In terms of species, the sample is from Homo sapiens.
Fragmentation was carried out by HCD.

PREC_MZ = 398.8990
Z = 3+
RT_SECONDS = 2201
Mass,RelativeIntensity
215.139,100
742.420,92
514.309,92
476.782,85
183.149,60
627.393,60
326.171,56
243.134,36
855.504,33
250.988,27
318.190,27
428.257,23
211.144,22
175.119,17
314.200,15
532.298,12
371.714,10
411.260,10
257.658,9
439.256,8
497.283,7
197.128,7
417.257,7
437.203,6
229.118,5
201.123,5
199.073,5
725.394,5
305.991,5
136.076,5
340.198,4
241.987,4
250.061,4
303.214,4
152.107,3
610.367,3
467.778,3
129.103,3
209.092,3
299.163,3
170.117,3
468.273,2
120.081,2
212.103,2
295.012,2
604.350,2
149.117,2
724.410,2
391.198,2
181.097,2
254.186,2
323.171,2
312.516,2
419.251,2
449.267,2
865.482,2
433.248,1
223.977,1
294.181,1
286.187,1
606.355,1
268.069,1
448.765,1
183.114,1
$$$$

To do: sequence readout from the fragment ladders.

Precursor m/z 398.8990 at 3+ works out to 1193.675 Da neutral mass.

y ladder as read from the C-terminus, with water plus a proton (19.018) as the base:
y1 175.119: +156.101 = R
y2 303.214: +128.095 = K
y3 417.257: +114.043 = N
y4 514.309: +97.052 = P
y5 627.393: +113.084 = L/I
y6 742.420: +115.027 = D
y7 855.504: +113.084 = L/I
MH+ minus the last y ion: 339.18 = residues not identified by this step

From these steps alone: <339.18>LDLPNKR. L stands for leucine or isoleucine, which have the same mass.

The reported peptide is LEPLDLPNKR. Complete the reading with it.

339.18 Da is LEP, whose residues add up to 339.179.
Whole peptide: calculated 1193.677 Da, measured 1193.675.

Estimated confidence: 0.99
Fragment matches: 175.119 (y1), 183.149 (PL-CO internal), 201.123 (LD-CO internal), 211.144 (PL internal), 212.103 (PN internal), 215.139 (a2), 229.118 (LD internal), 243.134 (b2), 257.658 (y4²⁺), 286.187 (y2-NH3), 303.214 (y2), 314.200 (y5²⁺), 318.190 (y8³⁺), 326.171 (PLD internal), 340.198 (PNK internal), 371.714 (y6²⁺), 417.257 (y3), 419.251 (y7-H2O²⁺), 428.257 (y7²⁺), 439.256 (PLDL internal), 467.778 (y8-H2O²⁺), 468.273 (y8-NH3²⁺), 476.782 (y8²⁺), 497.283 (y4-NH3), 514.309 (y4), 532.298 (y9-H2O²⁺), 610.367 (y5-NH3), 627.393 (y5), 724.410 (y6-H2O), 725.394 (y6-NH3), 742.420 (y6), 855.504 (y7)